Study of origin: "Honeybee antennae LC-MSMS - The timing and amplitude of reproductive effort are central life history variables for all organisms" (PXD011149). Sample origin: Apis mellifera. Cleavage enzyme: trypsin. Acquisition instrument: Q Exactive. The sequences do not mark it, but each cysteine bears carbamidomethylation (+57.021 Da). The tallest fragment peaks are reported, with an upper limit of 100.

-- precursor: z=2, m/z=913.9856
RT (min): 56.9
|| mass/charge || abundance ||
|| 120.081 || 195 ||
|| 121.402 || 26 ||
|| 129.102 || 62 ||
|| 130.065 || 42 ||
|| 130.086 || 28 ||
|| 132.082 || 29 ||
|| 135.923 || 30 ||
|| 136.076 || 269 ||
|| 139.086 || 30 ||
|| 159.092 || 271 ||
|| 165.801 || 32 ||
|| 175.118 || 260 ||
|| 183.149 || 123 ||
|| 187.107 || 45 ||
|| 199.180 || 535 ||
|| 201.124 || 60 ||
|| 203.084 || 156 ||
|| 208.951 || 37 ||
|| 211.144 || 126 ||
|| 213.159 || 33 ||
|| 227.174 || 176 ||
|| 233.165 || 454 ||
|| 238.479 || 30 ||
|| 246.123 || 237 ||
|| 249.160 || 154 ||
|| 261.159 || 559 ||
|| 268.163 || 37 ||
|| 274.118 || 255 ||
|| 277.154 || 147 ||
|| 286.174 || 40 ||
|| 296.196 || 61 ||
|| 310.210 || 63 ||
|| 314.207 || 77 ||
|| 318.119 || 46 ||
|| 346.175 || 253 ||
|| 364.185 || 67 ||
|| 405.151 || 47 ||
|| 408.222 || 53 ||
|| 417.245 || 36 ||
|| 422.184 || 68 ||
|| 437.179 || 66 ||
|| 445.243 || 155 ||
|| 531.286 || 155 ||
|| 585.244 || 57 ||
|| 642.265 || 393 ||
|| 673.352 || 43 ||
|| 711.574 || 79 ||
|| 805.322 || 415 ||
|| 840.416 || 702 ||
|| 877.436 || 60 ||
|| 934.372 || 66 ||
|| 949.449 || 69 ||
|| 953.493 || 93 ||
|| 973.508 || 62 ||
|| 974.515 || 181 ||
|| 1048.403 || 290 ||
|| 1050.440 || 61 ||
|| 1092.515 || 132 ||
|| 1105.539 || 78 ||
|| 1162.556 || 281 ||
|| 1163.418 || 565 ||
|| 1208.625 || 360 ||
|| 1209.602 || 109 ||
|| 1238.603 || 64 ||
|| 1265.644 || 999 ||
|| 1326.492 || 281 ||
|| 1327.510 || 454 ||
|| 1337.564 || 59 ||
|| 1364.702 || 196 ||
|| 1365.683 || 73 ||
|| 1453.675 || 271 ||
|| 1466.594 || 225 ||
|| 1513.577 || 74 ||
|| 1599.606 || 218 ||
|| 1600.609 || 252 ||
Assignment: YLSVVGPSALPPDQLDR (confidence 99%)
Molecular formula: C82H131N21O26
Theoretical neutral mass: 1825.9574 Da
Precursor mass error: -0.4 ppm
Intensity explained: 30%
From protein: Angiotensin-converting enzyme (LOC408536, A0A7M7IMZ9)
Protein positions: 127-143
Organism: Apis mellifera
Fragment assignments: imm(Y) (136.076); y1 (175.118); a2 (249.160); int. SVV-H2O (268.163); b2 (277.154); int. SVV (286.174); b3-H2O (346.175); b3 (364.185); b4-H2O (445.243); y4 (531.286); y7 (840.416); y8 (953.493); y11 (1208.625); y12 (1265.644); y13 (1364.702)
Likely interfering peptide: LISWYDNEYGYSCR/2 at m/z 913.40, with b2 (227.174); b3 (314.207); y4 (585.244); y5 (642.265); y6 (805.322); y7 (934.372); y8 (1048.403); y10 (1326.492); y12 (1599.606)